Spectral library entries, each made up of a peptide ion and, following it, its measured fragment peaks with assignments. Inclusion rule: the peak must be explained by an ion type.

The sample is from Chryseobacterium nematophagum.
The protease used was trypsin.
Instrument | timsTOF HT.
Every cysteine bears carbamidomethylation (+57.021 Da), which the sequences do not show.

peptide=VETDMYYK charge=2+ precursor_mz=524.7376
310.1735; 1116 [y2]
473.2408; 1418 [y3]
511.1877; 1618 [internal-TDMY]
515.7274; 588 [precursor-H2O++]
604.2786; 3642 [y4]
719.3123; 2359 [y5]
802.3441; 693 [y6-H2O]
820.3528; 9999 [y6]
931.3882; 1952 [y7-H2O]
949.3956; 5698 [y7]
Probability correct: 99%